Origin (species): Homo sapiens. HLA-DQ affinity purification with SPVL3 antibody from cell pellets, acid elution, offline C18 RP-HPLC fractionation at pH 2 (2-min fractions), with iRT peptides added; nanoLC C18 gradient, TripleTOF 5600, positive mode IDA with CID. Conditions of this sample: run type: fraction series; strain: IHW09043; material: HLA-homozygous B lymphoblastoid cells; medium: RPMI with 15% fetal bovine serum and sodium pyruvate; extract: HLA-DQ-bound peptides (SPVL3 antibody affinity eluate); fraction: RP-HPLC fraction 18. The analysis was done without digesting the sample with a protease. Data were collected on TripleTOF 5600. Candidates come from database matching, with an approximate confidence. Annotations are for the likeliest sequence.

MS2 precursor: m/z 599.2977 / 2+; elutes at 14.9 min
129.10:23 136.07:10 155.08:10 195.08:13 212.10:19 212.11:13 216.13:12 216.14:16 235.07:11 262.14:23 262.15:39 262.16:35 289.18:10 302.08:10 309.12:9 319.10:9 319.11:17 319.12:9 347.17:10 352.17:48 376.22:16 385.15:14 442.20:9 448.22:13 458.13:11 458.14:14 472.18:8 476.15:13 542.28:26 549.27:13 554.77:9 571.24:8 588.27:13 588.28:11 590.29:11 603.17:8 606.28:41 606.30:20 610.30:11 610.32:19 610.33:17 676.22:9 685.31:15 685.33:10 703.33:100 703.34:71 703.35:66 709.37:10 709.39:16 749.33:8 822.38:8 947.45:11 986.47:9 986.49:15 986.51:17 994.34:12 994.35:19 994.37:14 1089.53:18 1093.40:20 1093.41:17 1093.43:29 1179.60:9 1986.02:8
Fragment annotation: 136.07 -> imm Y, 212.10 -> b2, 289.18 -> y3, 309.12 -> b4-NH3, 376.22 -> y4, 472.18 -> b5-NH3, 542.28 -> y11^2, 554.77 -> b11^2, 571.24 -> b6-NH3, 588.28 -> b6, 590.29 -> precursor-H2O^2, 610.32 -> y6, 709.39 -> y7, 822.38 -> b8, 986.49 -> y10
Top candidate: NPGGYVAYSKAA 99%
Modifications: none
Formula: C54H80N14O17
Calculated monoisotopic mass: 1196.5826 Da
Mass error: -1.5 ppm
Cleavages seen: 7 of 11
Protein match: Transferrin receptor protein 1 (TFRC, P02786)
Observed mass: 1196.581 Da
Order not fixed by the main ion series: G3-Y5, A7-Y8, K10-A11